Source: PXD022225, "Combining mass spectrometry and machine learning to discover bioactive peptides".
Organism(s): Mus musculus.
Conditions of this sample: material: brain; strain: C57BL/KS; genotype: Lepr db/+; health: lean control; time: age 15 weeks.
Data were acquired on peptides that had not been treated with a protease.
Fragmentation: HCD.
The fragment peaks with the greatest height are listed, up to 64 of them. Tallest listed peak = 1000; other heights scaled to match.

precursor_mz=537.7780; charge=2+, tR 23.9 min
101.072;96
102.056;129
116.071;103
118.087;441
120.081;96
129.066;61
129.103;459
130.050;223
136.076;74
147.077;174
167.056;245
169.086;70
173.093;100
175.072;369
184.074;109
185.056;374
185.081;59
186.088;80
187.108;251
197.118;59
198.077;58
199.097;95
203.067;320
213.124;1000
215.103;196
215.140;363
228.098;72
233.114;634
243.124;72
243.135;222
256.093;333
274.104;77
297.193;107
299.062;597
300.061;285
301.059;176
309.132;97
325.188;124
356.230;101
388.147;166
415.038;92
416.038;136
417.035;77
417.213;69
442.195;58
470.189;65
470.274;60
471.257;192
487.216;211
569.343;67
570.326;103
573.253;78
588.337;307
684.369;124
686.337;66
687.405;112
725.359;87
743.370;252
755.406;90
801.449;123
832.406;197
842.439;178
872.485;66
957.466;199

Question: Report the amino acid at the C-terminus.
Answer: V, valine.

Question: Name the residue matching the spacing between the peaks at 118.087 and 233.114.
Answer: Spacing 115.027 -> aspartate (D), residue mass 115.027.

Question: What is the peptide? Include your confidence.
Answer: DSANVKQVDV (confidence 0.99)

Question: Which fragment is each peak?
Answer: 118.087 [y1], 233.114 [y2], 588.337 [y5], 687.405 [y6], 801.449 [y7], 872.485 [y8], 203.067 [b2], 274.104 [b3], 388.147 [b4], 487.216 [b5], 743.370 [b7], 842.439 [b8], 957.466 [b9], 215.103 [y2-H2O], 570.326 [y5-H2O], 471.257 [y9-H2O(2+)], 185.056 [b2-H2O], 256.093 [b3-H2O], 470.189 [b5-NH3], 725.359 [b7-H2O], 175.072 [a2], 186.088 [internal AN], 356.230 [internal VKQ], 470.274 [internal NVKQ], 101.072 [imm. Q]

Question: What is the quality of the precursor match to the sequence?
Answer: Calculation gives m/z 537.7749, hence an error of +5.7 ppm.

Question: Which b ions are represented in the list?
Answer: b2, b3, b4, b5, b7, b8 and b9.

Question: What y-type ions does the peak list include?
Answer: y1, y2, y5, y6, y7 and y8.

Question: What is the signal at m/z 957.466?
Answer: It is b9 at m/z 957.466: the first 9 residues (DSANVKQVD), charge 1+.